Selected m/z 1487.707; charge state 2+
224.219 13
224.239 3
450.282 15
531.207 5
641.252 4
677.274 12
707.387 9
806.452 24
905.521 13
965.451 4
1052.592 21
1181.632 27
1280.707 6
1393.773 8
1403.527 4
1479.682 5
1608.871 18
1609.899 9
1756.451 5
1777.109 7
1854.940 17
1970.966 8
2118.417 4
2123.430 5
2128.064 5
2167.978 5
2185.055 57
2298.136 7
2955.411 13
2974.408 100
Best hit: STSGDTQLGGTDMDNTLVEFVVQEFRK
Confidence: confident, 99%
Mods: none | Cleavages seen: 13 of 26 | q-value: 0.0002 | Protein match: Chaperone protein DnaK (dnaK, A0A060HMF2) | Measured neutral mass: 2973.399 Da
Identified fragments:
450.282: y3
531.207: b6-H2O
677.274: b7
707.387: y5
806.452: y6
905.521: y7
1052.592: y8
1181.632: y9
1280.707: y10
1393.773: y11
1608.871: y13
1854.940: y15
2128.064: y18
2185.055: y19
2298.136: y20
2974.408: precursor

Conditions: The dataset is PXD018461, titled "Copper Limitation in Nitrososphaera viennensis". Taxon: Nitrososphaera viennensis EN76. Experimental condition: strain: EN76; material: cells; treatment: copper limitation (TETA chelator); time: 13 days; extract: TRIzol protein extract. The sample was digested using trypsin. Data were collected on Q Exactive Plus. The software merged each recognised isotope cluster into one peak at charge 1.